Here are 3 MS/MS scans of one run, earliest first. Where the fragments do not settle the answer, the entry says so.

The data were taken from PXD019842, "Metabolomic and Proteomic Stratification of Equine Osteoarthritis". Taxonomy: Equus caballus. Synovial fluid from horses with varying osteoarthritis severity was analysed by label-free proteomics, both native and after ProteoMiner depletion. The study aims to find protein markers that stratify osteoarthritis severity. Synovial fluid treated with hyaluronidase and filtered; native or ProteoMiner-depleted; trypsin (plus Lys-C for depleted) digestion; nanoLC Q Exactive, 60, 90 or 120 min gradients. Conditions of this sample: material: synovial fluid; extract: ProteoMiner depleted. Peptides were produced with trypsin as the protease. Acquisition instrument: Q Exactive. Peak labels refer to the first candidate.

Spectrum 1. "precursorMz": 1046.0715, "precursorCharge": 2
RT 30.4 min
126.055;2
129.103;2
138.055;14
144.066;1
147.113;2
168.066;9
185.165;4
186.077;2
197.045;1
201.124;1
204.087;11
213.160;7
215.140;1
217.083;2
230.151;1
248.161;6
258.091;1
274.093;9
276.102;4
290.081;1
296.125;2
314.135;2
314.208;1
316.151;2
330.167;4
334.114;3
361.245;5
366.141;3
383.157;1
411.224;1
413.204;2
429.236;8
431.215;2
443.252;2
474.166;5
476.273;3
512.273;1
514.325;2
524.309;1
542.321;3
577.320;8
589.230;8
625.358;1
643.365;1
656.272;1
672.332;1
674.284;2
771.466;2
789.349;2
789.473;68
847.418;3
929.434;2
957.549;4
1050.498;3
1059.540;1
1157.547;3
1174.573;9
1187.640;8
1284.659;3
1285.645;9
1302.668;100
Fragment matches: none made
Plausible peptides: none found

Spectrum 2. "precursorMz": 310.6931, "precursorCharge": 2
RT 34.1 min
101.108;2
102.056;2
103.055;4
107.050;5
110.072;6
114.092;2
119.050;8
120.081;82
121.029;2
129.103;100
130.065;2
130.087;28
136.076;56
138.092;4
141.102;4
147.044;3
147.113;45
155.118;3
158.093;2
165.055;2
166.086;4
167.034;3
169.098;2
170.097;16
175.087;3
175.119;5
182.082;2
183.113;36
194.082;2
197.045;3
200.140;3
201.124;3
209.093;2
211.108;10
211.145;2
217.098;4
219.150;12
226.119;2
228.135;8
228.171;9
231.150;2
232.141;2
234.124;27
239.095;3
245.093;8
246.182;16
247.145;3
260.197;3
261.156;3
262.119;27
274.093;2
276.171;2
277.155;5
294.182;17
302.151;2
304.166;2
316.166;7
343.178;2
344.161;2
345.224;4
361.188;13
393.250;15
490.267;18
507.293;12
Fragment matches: none made
Plausible peptides: unassigned

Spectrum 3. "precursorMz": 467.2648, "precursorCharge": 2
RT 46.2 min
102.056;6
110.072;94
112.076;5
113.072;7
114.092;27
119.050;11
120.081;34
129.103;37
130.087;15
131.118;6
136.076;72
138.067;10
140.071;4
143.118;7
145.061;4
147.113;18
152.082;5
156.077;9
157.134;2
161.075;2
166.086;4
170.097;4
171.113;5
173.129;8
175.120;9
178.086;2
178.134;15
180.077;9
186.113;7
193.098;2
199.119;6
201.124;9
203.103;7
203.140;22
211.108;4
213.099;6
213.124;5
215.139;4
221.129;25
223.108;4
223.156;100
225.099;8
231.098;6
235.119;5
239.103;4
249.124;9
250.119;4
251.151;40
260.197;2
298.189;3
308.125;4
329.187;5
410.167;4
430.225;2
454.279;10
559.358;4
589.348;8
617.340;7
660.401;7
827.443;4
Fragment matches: none made
Plausible peptides: unidentified